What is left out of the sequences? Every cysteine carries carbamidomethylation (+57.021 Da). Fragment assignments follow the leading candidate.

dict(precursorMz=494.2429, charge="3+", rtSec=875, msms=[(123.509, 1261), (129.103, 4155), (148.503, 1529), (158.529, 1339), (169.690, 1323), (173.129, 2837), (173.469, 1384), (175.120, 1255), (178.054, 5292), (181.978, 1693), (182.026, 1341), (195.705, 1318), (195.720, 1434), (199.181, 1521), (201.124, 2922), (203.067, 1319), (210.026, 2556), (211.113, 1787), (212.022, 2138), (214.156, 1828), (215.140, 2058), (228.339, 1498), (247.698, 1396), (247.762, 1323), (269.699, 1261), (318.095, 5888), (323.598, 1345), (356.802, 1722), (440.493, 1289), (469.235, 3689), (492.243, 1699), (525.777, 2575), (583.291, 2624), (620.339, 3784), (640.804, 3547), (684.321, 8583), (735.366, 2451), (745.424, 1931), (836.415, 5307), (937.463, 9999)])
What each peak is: y1+ +R 175.120, y4+ +ETS 492.243, y5+ +K 620.339, y6+ +D 735.366, y7+ +T 836.415, y8+ +T 937.463, y8++ 469.235, y9++ +I 525.777, y10++ +D 583.291, y11++ +D 640.804, y12++ +S 684.321, b2+ +LS 201.124, a2+ 173.129, internal SD 203.067, internal IT 215.140, internal SDD 318.095
Assignment: LSDDITTDKETSR (0.99)
Mods: none
Molecular formula: C59H101N17O27
Bond coverage: 10 of 12
From protein: Anthranilate synthase component 1 (trpE, Q1PZV4)
Protein positions: 207-219
Precursor neutral mass: 1479.707 Da
Cleavage: one end was not made by the enzyme

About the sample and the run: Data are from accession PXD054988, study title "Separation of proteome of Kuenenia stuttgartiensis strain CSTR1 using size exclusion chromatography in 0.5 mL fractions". Biological source: Candidatus Kuenenia stuttgartensis. Experimental condition: run type: fraction series; strain: CSTR1; material: cell extract; extract: size exclusion fraction F17 (0.5 mL); fraction: F17. For digestion, trypsin was used. Mass spectrometer: Orbitrap Fusion. Fragmentation method: HCD.